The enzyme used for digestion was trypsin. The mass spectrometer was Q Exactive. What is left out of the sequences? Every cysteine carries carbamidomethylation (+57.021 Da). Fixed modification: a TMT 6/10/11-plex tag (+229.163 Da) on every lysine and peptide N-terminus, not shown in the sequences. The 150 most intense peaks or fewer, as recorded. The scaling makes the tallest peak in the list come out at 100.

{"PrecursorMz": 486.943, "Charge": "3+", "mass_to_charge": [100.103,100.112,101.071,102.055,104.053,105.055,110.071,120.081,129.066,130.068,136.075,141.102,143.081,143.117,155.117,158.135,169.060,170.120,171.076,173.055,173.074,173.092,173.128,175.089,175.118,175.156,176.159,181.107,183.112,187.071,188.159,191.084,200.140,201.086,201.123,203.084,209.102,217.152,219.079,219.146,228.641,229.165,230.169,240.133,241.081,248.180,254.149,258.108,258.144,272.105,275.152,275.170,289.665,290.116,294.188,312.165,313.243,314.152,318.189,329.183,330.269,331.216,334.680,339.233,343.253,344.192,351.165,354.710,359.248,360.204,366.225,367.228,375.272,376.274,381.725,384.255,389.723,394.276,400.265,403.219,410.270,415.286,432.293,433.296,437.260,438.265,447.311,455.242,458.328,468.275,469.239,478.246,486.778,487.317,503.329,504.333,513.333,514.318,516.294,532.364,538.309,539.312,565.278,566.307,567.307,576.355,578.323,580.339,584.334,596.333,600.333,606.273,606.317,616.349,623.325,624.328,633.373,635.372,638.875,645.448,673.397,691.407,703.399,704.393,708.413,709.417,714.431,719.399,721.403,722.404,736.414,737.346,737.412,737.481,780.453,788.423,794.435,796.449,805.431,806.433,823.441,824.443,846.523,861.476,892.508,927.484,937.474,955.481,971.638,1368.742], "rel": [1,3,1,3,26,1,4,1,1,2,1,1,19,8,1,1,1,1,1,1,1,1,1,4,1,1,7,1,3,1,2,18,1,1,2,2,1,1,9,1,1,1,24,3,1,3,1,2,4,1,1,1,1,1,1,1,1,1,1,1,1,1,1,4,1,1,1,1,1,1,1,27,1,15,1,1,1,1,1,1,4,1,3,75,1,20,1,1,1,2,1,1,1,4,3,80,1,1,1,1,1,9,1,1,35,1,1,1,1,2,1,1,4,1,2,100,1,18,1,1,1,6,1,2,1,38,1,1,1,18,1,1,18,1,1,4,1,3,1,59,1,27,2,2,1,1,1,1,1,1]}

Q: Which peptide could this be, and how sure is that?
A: HAEGISMAGK
Confidence: 0.99
Lower-ranked matches: none found

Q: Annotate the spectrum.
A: [(101.07, "AG-CO internal"), (102.06, "imm(E)"), (104.05, "imm(M)"), (105.06, "imm(M) isotope"), (110.07, "imm(H)"), (129.07, "AG internal"), (169.06, "EG-H2O internal"), (173.09, "AE-CO internal"), (173.13, "IS-CO internal"), (175.09, "MA-CO internal"), (183.11, "IS-H2O internal"), (187.07, "EG internal"), (191.08, "SM-CO internal"), (201.09, "AE internal"), (201.12, "IS internal"), (203.08, "MA internal"), (217.15, "y2++"), (219.08, "SM internal"), (230.17, "tag ion"), (240.13, "GIS-H2O internal"), (258.11, "AEG internal"), (258.14, "GIS internal"), (272.11, "SMA-H2O internal"), (275.15, "b3-H2O++"), (290.12, "SMA internal"), (318.19, "y4++"), (339.23, "a1"), (359.25, "y1-NH3"), (360.20, "b5-H2O++"), (367.23, "b1"), (376.27, "y1"), (410.27, "a2"), (415.29, "y2-H2O"), (433.30, "y2"), (438.27, "b2"), (469.24, "b7-H2O++"), (478.25, "b7++"), (504.33, "y3"), (539.31, "a3"), (567.31, "b3"), (596.33, "a4"), (606.32, "b4-H2O"), (624.33, "b4"), (635.37, "y4"), (704.39, "y5-H2O"), (709.42, "a5"), (719.40, "b5-H2O"), (722.40, "y5"), (737.41, "b5"), (796.45, "a6"), (806.43, "b6-H2O"), (824.44, "b6"), (892.51, "y7"), (927.48, "a7"), (937.47, "b7-H2O"), (955.48, "b7")]

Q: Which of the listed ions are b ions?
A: b1, b2, b3, b4, b5, b6 and b7.